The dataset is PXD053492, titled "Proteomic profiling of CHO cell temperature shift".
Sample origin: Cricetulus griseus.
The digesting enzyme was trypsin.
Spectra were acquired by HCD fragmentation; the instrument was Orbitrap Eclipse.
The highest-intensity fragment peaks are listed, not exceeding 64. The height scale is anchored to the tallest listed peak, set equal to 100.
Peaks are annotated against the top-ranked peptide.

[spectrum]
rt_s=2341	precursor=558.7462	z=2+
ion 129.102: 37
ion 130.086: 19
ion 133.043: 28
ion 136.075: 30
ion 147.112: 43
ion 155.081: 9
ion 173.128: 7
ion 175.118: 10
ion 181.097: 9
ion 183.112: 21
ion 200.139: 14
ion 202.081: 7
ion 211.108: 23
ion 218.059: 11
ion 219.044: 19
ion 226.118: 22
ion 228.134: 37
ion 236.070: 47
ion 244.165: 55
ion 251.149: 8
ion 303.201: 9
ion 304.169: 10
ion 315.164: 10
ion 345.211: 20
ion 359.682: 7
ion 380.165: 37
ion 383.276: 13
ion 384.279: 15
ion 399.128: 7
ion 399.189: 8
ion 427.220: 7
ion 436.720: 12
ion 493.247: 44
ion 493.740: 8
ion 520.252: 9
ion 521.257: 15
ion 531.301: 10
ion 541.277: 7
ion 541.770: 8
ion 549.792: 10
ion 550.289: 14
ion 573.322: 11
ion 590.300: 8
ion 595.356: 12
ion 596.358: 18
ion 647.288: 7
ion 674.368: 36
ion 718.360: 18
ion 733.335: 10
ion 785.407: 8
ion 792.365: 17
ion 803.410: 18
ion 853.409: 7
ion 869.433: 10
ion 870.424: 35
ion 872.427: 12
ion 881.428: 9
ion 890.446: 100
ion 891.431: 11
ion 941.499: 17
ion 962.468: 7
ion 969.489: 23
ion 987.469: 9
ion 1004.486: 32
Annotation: 236.070 [y2 +C[+57.0215]G]; 399.128 [y3 +Y]; 380.165 [b3 +NQH]; 493.247 [b4 +I]; 590.300 [b5 +P]; 718.360 [b6 +Q]; 359.682 [b6++]; 881.428 [b7 +Y]; 218.059 [y2-H2O]; 133.043 [C(cam) immonium]; 136.075 [Y immonium]
Match: NQHIPQYC[+57.0215]G [0.98]
PTMs: carbamidomethylation on C8
Molecular formula: C47H69N15O15S
Intensity explained: 21%
Backbone bonds with an ion: 5 of 8
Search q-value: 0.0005
Taxon: Cricetulus griseus
Precursor neutral mass: 1115.478 Da
Termini: one end was not made by the enzyme